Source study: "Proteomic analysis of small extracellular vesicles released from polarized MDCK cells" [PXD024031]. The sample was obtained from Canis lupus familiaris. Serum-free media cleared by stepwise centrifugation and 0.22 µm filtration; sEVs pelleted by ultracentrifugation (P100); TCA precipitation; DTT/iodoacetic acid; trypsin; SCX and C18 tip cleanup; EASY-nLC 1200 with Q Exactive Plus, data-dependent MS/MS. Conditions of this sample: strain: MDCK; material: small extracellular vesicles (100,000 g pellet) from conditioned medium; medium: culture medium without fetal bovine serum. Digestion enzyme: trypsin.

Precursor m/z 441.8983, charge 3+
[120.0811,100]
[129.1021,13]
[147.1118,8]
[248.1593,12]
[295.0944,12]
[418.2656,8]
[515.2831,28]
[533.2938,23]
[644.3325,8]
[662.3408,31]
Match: KLDSAFEDGLTK
Confidence: almost certain
Molecular formula: C58H94N14O21
Monoisotopic mass: 1322.6718 Da
Mass error: +1.0 ppm
Matched intensity: 95%
Bond coverage: 6 of 11
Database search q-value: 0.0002
Observed mass: 1322.673 Da
Residues whose order the peaks leave open: K1-A5, G9-L10
Peak labels:
| m/z | ion |
|---|---|
| 147.1118 | y1 |
| 248.1593 | y2 |
| 418.2656 | y4 |
| 533.2938 | y5 |
| 515.2831 | b5 |
| 662.3408 | b6 |
| 129.1021 | y1-H2O |
| 644.3325 | b6-H2O |
| 120.0811 | imm(F) |